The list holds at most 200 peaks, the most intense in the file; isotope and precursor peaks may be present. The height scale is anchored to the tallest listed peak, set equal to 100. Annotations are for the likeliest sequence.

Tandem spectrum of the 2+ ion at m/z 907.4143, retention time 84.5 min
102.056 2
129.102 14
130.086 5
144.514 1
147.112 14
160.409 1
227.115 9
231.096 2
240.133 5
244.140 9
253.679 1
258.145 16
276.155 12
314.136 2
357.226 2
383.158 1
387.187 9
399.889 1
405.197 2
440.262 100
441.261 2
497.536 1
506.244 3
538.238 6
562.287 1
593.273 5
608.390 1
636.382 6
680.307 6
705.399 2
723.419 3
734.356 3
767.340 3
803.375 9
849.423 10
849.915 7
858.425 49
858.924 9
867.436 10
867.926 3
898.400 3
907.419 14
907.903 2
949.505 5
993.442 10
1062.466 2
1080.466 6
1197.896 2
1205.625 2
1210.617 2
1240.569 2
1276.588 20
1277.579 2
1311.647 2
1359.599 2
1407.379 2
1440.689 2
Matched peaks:
- b4-98, 440.26
- p-98^2+, 858.43
- y12, 1276.59
- y2-18, 258.15
- y1-18, 129.10
- y1, 147.11
- y2, 276.16
- y9, 993.44
- b2-17, 227.12
- b2, 244.14
- b7-18, 803.38
- p-98^2+ M+1, 858.92
- y3-18, 387.19
- y6, 680.31
- b6-98, 636.38
- b4, 538.24
- y10, 1080.47
- y1-17, 130.09
- y5, 593.27
- b9-98, 949.51
- b6, 734.36
- y4, 506.24
- y7, 767.34
- b7-98, 723.42
- p-18^2+, 898.40
- b3, 357.23
- b4-98 M+1, 441.26
- b14-98, 1440.69
- internal-TE, 231.10
- y3, 405.20
- y10-18, 1062.47
- b13-98, 1311.65
- imm E, 102.06
- internal-SPE, 314.14
- b11-98^2+, 562.29
Proposed peptides:
1. SRLT[Phospho]PVSPESSSTEEK	very high, 99%
Modified residues: phosphorylation on T4
Chemical formula: C71H121N20O33P
Calculated monoisotopic mass: 1812.8143 Da
Error: -0.1 ppm
Explained intensity: 82%
Bonds covered: 12 of 15
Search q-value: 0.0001
Protein: Sequestosome-1 (SQSTM1, Q13501)
Residues: 266-281
Measured neutral mass: 1812.814 Da

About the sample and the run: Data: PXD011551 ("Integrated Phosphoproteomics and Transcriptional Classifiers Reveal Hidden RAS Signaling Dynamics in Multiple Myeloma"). The biological material was derived from Homo sapiens. Sample details: health: multiple myeloma; strain: MM.1S; extract: phosphopeptide enrichment (Fe3+-IMAC). Digestion of the proteins employed trypsin. Data were collected with HCD fragmentation on Q Exactive Plus.